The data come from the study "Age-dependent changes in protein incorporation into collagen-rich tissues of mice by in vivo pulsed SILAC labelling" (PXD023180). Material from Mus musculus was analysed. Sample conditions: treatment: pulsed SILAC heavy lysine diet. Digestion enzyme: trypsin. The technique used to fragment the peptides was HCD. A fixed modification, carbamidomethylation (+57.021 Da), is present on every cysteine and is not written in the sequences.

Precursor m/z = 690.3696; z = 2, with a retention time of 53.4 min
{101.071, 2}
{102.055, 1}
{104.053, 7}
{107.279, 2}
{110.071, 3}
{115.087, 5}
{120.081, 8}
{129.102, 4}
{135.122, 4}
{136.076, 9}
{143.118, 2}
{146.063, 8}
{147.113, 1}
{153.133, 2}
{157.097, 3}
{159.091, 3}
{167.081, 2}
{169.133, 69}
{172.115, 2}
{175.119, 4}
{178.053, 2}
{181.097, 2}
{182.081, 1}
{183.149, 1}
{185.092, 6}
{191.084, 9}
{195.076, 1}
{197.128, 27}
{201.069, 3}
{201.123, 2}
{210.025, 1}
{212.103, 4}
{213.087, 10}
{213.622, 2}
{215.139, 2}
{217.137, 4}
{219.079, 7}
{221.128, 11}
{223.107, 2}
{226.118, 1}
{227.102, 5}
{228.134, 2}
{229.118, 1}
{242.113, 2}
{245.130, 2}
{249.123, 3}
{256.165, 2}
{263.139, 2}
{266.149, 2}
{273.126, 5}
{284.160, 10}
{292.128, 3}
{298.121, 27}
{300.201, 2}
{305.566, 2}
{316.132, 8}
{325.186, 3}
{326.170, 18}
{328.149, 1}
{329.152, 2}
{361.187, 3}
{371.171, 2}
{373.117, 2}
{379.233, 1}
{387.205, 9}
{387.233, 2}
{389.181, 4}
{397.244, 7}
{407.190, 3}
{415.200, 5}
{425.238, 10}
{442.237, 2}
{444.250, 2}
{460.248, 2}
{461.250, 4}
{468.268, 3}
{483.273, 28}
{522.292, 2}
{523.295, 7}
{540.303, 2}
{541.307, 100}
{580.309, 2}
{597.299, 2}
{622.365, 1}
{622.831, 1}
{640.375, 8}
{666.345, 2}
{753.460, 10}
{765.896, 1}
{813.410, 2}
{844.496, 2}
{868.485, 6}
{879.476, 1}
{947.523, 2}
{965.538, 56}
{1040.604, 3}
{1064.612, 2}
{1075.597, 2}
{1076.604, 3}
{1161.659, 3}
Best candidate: MSPVPDLVPGSFK(+6)
Match confidence: very strong
Elemental formula: C57[13C]6H100N14O18S; Mass error: -1.1 ppm; Explained intensity: 75%; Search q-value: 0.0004; Order not shown by the fragments: M1-S2
Assigned peaks: y1 at 153.133, y2 at 300.201, y3 at 387.233, y4 at 444.250, y5 at 541.307, y6 at 640.375, y7 at 753.460, y8 at 868.485, y9 at 965.538, y9(2+) at 483.273, y10 at 1064.612, y11 at 1161.659, b2 at 219.079, b3 at 316.132, b4 at 415.200, y1-H2O at 135.122, y5-H2O at 523.295, y6-H2O at 622.365, y9-H2O at 947.523, b2-H2O at 201.069, b3-H2O at 298.121, a2 at 191.084, a4 at 387.205, internal SP-CO at 157.097, internal SP-H2O at 167.081, internal PV-CO at 169.133, internal SP at 185.092, internal PV at 197.128, internal DL-CO at 201.123, internal PD at 213.087, internal DL at 229.118, internal PGS at 242.113, internal SPV-H2O at 266.149, internal SPV at 284.160, internal GSF at 292.128, internal PDL at 326.170, internal PGSF at 389.181, internal VPDL at 425.238, internal PVPDL at 522.292, imm M at 104.053, imm F at 120.081